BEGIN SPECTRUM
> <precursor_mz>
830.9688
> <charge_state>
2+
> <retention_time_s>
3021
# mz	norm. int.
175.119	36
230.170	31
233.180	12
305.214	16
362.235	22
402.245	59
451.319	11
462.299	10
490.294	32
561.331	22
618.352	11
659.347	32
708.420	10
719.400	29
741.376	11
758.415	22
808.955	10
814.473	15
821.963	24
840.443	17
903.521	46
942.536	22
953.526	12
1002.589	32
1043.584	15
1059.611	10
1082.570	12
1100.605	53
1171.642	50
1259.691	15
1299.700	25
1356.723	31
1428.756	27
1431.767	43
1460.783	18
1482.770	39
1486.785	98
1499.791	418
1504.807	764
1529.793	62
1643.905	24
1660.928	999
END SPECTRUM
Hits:
1. [TMTpro]-GQAGTLAVGAEGGLR | secure
Formula: C64[13C]7H122N20[15N]2O23
Share of listed intensity explained: 49%
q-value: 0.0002
Order not shown by the fragments: L6-A7, A10-E11, G12-L14
Ions assigned: p at 1660.93, y4 at 402.25, y12 at 1100.61, y13 at 1171.64, b7 at 903.52, y1 at 175.12, b2 at 490.29, y7 at 659.35, b8 at 1002.59, b5 at 719.40, y14 at 1299.70, p-H2O 2+ at 821.96, y8 at 758.42, b1 at 362.24, b3 at 561.33, y10 at 942.54, whole tag at 305.21, b11 at 1259.69, b6-H2O at 814.47, y11 at 1043.58, b4 at 618.35, a2 at 462.30, b9 at 1059.61

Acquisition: Derived from Rattus norvegicus. Proteins were subjected to digestion with trypsin. The mass spectrometer used for acquisition was Q Exactive HF.